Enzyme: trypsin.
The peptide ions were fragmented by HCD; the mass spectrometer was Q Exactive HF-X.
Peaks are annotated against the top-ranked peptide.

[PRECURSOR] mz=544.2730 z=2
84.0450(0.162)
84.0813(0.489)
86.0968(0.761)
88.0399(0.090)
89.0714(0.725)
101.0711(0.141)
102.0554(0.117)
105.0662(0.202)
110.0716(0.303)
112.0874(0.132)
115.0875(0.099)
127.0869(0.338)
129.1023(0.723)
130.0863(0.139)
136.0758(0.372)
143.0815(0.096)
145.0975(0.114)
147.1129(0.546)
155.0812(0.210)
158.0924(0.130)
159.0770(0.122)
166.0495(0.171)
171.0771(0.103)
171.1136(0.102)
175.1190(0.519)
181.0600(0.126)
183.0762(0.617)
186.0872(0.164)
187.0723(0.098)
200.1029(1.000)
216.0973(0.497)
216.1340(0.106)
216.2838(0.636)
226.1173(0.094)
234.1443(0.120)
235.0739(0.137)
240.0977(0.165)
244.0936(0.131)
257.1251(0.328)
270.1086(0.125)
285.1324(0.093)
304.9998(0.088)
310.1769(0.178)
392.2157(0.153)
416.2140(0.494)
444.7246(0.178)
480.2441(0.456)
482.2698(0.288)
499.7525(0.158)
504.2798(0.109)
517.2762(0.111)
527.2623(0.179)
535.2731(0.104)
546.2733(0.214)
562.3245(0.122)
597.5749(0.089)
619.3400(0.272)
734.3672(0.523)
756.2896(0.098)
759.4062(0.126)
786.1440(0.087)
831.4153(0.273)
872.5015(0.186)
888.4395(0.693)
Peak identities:
147.1129,y1 +K
234.1443,y2 +S
392.2157,y4 +SA
562.3245,y6 +GL
619.3400,y7 +G
310.1769,y7^2
734.3672,y8 +N(+0.98)
831.4153,y9 +P
416.2140,y9^2
888.4395,y10 +G
444.7246,y10^2
200.1029,b2 +AQ
257.1251,b3 +G
129.1023,y1-H2O
130.0863,y1-NH3
216.1340,y2-H2O
499.7525,y11-H2O^2
183.0762,b2-NH3
240.0977,b3-NH3
535.2731,precursor-H2O^2
127.0869,internal GP-CO
155.0812,internal GP
158.0924,internal QG-CO
159.0770,internal SA
171.1136,internal GL
186.0872,internal QG
270.1086,internal GPN(+0.98)
84.0450,immonium Q-NH3
84.0813,immonium K-NH3
86.0968,immonium L/I
101.0711,immonium Q
Top candidate: AQGPN(+0.98)GGLSASK (prob. 0.99)
Modifications: deamidation on N5
Calculated monoisotopic mass: 1086.5306 Da
Error: +0.8 ppm
Backbone bonds with an ion: 8 of 11
Measured neutral mass: 1086.531 Da